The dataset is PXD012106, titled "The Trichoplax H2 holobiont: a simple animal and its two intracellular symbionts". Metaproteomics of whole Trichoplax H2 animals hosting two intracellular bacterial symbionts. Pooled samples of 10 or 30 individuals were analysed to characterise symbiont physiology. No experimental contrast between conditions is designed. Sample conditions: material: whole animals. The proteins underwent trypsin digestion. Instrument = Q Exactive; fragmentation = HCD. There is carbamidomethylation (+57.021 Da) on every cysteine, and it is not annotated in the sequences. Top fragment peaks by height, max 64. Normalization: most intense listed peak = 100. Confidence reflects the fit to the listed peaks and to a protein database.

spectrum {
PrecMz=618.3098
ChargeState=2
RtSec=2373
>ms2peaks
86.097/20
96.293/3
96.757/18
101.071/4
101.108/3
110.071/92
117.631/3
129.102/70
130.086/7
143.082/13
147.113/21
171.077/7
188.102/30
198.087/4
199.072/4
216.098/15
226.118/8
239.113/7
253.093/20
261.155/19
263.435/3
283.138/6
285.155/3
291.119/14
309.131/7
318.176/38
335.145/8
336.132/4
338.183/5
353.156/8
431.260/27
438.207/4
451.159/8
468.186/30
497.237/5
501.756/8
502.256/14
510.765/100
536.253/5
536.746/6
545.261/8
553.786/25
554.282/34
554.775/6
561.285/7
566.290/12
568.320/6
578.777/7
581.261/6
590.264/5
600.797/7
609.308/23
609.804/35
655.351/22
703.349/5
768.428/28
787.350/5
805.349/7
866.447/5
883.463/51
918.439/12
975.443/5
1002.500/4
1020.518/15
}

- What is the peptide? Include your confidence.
  NTHDISHLGNK 0.99

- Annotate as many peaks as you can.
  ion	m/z
L/I immonium	86.097
K immonium	101.108
H immonium	110.071
y1-H2O	129.102
y1-NH3	130.086
y1	147.113
a2	188.102
b2-H2O	198.087
b2-NH3	199.072
b2	216.098
internal-TH	239.113
internal-HD	253.093
y2	261.155
internal-LGN	285.155
y3	318.176
b3-H2O	335.145
b3-NH3	336.132
internal-ISH	338.183
b3	353.156
y4	431.260
b4-NH3	451.159
b4	468.186
y9-H2O^2	501.756
y9-NH3^2	502.256
y9^2	510.765
b10-H2O^2	536.253
b10-NH3^2	536.746
b10^2	545.261
y10^2	561.285
y5	568.320
b5	581.261
p-H2O^2	609.308
p-NH3^2	609.804
y6	655.351
y7	768.428
b7-H2O	787.350
b7	805.349
y8-NH3	866.447
y8	883.463
b8	918.439
y9-H2O	1002.500
y9	1020.518

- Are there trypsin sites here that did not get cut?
  No site was missed.

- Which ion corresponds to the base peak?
  You are looking at y9^2 at m/z 510.765, which corresponds to the last 9 residues (HDISHLGNK), charge 2+.

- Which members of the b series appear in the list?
  b2, b3, b4, b5, b7, b8 and b10.